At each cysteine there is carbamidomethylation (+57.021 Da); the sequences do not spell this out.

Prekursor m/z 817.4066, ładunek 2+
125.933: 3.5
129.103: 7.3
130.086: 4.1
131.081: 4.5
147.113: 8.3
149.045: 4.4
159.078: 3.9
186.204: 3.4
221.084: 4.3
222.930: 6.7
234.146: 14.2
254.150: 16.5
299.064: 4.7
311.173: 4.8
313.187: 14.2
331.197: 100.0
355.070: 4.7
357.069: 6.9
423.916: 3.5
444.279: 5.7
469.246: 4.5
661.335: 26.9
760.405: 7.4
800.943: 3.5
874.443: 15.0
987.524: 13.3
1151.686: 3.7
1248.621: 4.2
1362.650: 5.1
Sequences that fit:
1. GTLGGTCLNVGCIPSK	99%
Chemical formula: C67H116N20O23S2 | Monoisotopic mass: 1632.7964 Da | Share of listed intensity explained: 84% | Observed mass: 1632.799 Da | Order not shown by the fragments: G1-T2, T6-C7, G11-C12
Ion assignments: 129.103 = y1-H2O+ | 130.086 = y1-NH3+ | 131.081 = a2+ | 147.113 = y1+ | 159.078 = b2+ | 234.146 = y2+ | 254.150 = b3-H2O+ | 311.173 = b4-H2O+ | 313.187 = y3-H2O+ | 331.197 = y3+ | 444.279 = y4+ | 469.246 = b6-H2O+ | 661.335 = y6+ | 760.405 = y7+ | 874.443 = y8+ | 987.524 = y9+ | 1248.621 = y11+ | 1362.650 = y13+

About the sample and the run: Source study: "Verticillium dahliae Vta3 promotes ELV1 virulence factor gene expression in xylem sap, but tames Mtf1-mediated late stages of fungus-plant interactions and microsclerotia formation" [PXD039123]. Sample species: Verticillium dahliae JR2. Sample details: strain: JR2; material: mycelium; medium: potato dextrose medium; time: 5 days growth; extract: GFP-Trap pull-down eluate. Digestion was done with trypsin. These spectra were measured on Q Exactive HF. Multiply charged fragments may be listed at their singly charged m/z, since the data were charge-deconvoluted.